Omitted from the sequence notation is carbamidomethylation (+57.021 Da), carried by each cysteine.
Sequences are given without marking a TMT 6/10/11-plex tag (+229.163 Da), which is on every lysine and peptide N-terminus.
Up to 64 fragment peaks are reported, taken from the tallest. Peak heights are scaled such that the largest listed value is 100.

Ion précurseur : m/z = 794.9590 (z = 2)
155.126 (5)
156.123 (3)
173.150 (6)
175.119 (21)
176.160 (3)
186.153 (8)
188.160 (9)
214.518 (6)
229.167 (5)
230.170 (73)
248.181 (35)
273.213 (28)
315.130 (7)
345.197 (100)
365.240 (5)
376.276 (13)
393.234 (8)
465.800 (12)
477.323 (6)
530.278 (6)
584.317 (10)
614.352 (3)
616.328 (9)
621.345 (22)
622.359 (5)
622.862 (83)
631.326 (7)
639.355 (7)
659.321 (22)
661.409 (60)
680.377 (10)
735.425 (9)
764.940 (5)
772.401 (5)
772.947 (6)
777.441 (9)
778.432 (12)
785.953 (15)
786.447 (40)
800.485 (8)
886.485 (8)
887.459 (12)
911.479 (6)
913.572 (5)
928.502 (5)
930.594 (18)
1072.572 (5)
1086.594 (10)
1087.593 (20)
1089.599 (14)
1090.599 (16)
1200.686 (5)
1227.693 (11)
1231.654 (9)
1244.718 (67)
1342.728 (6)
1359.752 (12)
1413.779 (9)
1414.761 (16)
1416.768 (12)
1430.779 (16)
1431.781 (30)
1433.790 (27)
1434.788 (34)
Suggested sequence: N[+0.9840]GQEIRPSTK (0.99)
Modifications: deamidation on N1
Molecular formula: C62[13C]8H119N17[15N]2O22
Precursor error: +3.0 ppm
Intensity explained: 53%
Bond coverage: 7 of 9
Protein's organism: Mus musculus
Stretches of unproven order: G2-Q3, P7-S8
Assignments: 376.276 = y1 | 477.323 = y2 | 661.409 = y4 | 930.594 = y6 | 465.800 = y6^2+ | 1244.718 = y9 | 622.862 = y9^2+ | 345.197 = b1 | 530.278 = b3 | 659.321 = b4 | 772.401 = b5 | 928.502 = b6 | 800.485 = y5-17 | 913.572 = y6-17 | 1227.693 = y9-17 | 614.352 = y9-17^2+ | 911.479 = b6-17 | 631.326 = a4 | 785.953 = p-18^2+ | 786.447 = p-17^2+ | 315.130 = GQE internal | 230.170 = intact tag

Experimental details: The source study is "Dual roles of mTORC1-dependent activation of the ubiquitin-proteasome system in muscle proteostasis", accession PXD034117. In terms of species, the sample is from Mus musculus. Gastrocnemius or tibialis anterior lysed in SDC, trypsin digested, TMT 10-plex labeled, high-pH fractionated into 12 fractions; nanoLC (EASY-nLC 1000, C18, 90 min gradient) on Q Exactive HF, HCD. Recorded for this sample: material: skeletal muscle. Proteolytic enzyme: trypsin. The instrument in this experiment was Q Exactive HF.